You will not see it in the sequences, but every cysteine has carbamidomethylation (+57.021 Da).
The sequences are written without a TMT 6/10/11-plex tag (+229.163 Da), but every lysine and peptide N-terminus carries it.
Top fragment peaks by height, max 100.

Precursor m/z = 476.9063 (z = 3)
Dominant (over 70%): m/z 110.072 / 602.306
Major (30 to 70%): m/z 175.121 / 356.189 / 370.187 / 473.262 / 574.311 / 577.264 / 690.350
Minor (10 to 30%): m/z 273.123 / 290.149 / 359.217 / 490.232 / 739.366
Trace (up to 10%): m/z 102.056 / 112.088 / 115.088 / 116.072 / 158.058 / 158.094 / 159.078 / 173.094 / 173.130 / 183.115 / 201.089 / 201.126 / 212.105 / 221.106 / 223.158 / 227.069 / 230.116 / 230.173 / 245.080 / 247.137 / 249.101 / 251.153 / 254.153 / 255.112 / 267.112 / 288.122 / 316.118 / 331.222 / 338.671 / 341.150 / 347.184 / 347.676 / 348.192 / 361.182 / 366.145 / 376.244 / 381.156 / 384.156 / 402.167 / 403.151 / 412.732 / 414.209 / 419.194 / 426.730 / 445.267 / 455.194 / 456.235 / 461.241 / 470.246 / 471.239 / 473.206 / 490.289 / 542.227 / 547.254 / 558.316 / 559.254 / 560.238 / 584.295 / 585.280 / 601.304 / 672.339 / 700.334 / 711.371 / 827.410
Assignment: ENEHLSAEDR
Certainty: almost certain, 99%
Not ruled out: n/a
Formula: C55[13C]4H94N17[15N]O23 | Precursor error: +8.9 ppm | Bond coverage: 9 of 9 | Protein match: Methyl-accepting chemotaxis sensory transducer (Dhaf_4430, B8FVN3) | Location: 79-88 | Protein's organism: Desulfitobacterium hafniense | Observed mass: 1427.697 Da | Order not fixed by the main ion series: none
Ion assignments: E immonium at 102.056; H immonium at 110.072; R-NH3 immonium at 112.088; y1-NH3+ at 158.094; internal-SA at 159.078; internal-AE-CO at 173.094; internal-LS-CO at 173.130; y1+ at 175.121; internal-LS-H2O at 183.115; internal-AE at 201.089; internal-LS at 201.126; internal-HL-CO at 223.158; internal-ED-H2O at 227.069; tag ion at 230.173; internal-ED at 245.080; internal-EH-H2O at 249.101; internal-HL at 251.153; internal-EH at 267.112; y2-NH3+ at 273.123; internal-SAE at 288.122; y2+ at 290.149; internal-AED at 316.118; a1+ at 331.222; b1+ at 359.217; b4-H2O++ at 361.182; b4++ at 370.187; internal-NEH at 381.156; y3-NH3+ at 402.167; internal-SAED at 403.151; y7++ at 414.209; y3+ at 419.194; b5++ at 426.730; a2+ at 445.267; b2-NH3+ at 456.235; b6-H2O++ at 461.241; b6++ at 470.246; y4-NH3+ at 473.206; b2+ at 473.262; y4+ at 490.232; y5-H2O+ at 559.254; y5-NH3+ at 560.238; a3+ at 574.311; y5+ at 577.264; b3-H2O+ at 584.295; b3-NH3+ at 585.280; b3+ at 602.306; y6-H2O+ at 672.339; y6+ at 690.350; a4+ at 711.371; b4+ at 739.366; y7+ at 827.410

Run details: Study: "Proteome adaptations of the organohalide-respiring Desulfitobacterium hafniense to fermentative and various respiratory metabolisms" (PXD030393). The sample was taken from Desulfitobacterium hafniense DCB-2. Recorded for this sample: strain: DCB-2; material: cells; extract: OFF-Gel peptide fraction; fraction: 01. Proteins were proteolysed with trypsin. Data were collected with HCD fragmentation on Orbitrap Fusion Lumos.